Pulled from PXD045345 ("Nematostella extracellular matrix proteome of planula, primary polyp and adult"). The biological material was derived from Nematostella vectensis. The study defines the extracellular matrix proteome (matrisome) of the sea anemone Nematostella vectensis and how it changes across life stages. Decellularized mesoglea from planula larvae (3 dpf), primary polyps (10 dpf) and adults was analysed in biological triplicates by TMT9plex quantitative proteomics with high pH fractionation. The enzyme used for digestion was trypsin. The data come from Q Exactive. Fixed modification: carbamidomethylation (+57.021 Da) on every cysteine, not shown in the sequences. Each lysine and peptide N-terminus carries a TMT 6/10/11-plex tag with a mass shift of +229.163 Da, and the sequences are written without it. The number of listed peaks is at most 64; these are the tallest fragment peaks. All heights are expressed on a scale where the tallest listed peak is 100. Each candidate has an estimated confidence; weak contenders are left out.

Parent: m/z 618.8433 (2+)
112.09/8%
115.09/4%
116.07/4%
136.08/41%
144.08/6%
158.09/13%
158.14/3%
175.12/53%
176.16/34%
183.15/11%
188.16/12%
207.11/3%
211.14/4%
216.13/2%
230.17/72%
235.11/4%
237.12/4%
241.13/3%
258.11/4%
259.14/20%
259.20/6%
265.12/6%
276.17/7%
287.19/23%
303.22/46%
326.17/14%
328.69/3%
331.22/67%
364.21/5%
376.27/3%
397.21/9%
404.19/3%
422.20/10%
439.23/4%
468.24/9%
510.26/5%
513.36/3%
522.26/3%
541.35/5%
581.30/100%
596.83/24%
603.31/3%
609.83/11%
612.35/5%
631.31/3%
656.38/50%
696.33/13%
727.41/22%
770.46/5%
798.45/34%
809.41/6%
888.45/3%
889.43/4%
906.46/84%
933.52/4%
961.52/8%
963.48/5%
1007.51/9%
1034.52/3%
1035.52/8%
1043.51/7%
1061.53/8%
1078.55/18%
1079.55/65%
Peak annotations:
| m/z | ion |
|---|---|
| 175.12 | y1 |
| 276.17 | y2 |
| 439.23 | y3 |
| 510.26 | y4 |
| 581.30 | y5 |
| 696.33 | y6 |
| 809.41 | y7 |
| 906.46 | y8 |
| 331.22 | b1 |
| 541.35 | b3 |
| 656.38 | b4 |
| 727.41 | b5 |
| 798.45 | b6 |
| 961.52 | b7 |
| 158.09 | y1-NH3 |
| 259.14 | y2-NH3 |
| 422.20 | y3-NH3 |
| 888.45 | y8-H2O |
| 889.43 | y8-NH3 |
| 303.22 | a1 |
| 513.36 | a3 |
| 770.46 | a6 |
| 933.52 | a7 |
| 609.83 | parent-H2O^2+ |
| 183.15 | internal PI-CO |
| 207.11 | internal AY-CO |
| 211.14 | internal PI |
| 235.11 | internal AY |
| 237.12 | internal YT-CO |
| 258.11 | internal DAA |
| 265.12 | internal YT |
| 326.17 | internal PID |
| 397.21 | internal PIDA |
| 468.24 | internal PIDAA |
| 631.31 | internal PIDAAY |
| 112.09 | Imm-R-NH3 |
| 136.08 | Imm-Y |
| 230.17 | whole tag |
Call: TPIDAAYTR
Estimated probability: 99%
Modifications: only the fixed ones
Monoisotopic mass: 1235.6713 Da
Mass error: +0.6 ppm
Matched intensity: 74%
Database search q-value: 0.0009
Observed mass: 1235.672 Da
Residues the ladder does not order: none